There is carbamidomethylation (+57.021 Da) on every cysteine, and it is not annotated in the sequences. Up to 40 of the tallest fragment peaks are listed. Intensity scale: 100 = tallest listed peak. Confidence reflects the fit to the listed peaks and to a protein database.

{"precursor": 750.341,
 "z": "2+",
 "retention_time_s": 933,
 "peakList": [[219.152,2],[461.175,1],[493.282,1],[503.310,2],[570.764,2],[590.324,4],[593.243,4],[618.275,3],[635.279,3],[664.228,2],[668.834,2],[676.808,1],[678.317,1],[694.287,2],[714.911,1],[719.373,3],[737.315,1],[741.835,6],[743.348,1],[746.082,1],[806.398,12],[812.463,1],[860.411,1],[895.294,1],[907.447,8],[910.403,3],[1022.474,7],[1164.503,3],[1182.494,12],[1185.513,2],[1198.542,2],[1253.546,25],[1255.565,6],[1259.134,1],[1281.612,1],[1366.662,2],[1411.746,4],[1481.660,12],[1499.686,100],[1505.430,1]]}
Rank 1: FVACDTSQ[Deamidated]SSAGLR
How sure: 99%
Close rivals: none
Bond coverage: 8 of 13; From protein: Histone-lysine N-methyltransferase (AM587_10011003, W2N658); Taxon: Phytophthora nicotianae; Precursor neutral mass: 1498.667 Da; Stretches of unproven order: S9-R14
Assigned peaks:
590.324 y6+
719.373 y7+ +Q[Deamidated]
806.398 y8+ +S
907.447 y9+ +T
1022.474 y10+ +D
1182.494 y11+ +C
1253.546 y12+ +A
676.808 y13++ +V
593.243 b5+
694.287 b6+ +T
1164.503 y11-H2O+
618.275 y12-H2O++
219.152 a2+
741.835 precursor-NH3++
1499.686 precursor+

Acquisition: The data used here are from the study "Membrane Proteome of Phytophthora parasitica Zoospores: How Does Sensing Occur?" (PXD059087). The sample analysed here came from Phytophthora nicotianae. The study asks which membrane proteins of Phytophthora parasitica zoospores could mediate environmental sensing, and whether they are polarized between flagella and cell body. Flagella and cell bodies were separated by vortexing, enriched for membrane proteins, gel-fractionated into bands and analysed by label-free LC-MS/MS in four biological replicates per fraction. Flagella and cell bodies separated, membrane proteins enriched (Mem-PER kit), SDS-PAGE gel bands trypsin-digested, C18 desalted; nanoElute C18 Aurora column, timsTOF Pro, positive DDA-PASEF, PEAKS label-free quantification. The sample: material: zoospore flagella membrane fraction; time: zoospore stage; medium: V8 liquid medium, then 2% water agar for 7 days, zoospores released in water; extract: membrane-enriched (Mem-PER), SDS-PAGE gel band in-gel tryptic digest. The sample was digested using trypsin. Spectra were acquired on timsTOF Pro.